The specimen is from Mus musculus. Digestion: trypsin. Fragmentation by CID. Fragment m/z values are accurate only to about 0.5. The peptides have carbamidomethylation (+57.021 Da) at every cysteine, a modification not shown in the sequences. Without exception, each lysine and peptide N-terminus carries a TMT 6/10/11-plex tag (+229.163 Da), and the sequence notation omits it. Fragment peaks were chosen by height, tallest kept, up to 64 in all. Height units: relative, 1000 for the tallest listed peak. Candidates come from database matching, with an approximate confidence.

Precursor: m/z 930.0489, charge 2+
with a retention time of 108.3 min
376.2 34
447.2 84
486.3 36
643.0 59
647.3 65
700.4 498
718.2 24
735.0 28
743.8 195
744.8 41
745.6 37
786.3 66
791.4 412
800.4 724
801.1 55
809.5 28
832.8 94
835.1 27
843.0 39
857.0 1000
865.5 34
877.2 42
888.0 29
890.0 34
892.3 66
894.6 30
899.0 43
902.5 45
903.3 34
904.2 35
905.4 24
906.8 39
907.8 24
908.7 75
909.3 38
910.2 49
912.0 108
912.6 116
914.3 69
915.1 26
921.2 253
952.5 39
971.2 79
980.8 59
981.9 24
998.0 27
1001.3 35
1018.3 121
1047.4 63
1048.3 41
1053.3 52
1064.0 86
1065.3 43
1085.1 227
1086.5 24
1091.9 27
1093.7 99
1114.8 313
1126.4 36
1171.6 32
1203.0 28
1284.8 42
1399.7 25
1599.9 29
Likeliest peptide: SAKPETVIDSLLQ
Match probability: 99%
Modifications: only the fixed ones | Formula: C77[13C]8H145N17[15N]2O26 | Calculated monoisotopic mass: 1858.0817 Da | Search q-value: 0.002 | Protein: Kinesin-like protein KIF3A (Kif3a, P28741)
Labelled peaks:
700.4	b9++
743.8	b10++
800.4	b11++
857.0	b12++
921.2	precursor-H2O++
1114.8	y10
1171.6	b7
1284.8	b8
1399.7	b9
1599.9	b11